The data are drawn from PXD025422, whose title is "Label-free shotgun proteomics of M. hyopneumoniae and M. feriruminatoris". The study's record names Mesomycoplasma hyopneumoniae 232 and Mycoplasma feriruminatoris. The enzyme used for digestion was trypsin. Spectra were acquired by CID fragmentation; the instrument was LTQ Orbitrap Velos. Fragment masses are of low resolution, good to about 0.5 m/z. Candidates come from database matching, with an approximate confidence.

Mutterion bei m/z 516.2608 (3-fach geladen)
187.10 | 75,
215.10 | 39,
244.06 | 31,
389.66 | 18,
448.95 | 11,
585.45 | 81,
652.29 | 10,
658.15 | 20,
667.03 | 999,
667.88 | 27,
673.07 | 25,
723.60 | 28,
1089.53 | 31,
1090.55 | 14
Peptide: TLYYLDFHHLPQ
Estimated confidence: 90%
PTMs: none; Molecular formula: C75H103N17O19; Intensity explained: 89%; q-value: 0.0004; Source protein: PB1 domain-containing protein (mhp683, Q5ZZM4); Observed mass: 1545.761 Da; Stretches of unproven order: Y4-L10, P11-Q12
Identified fragments: y_10^2+ at 667.03; y_9^2+ at 585.45; a_2 at 187.10; b_2 at 215.10; y_2 at 244.06; y_11^2+ at 723.60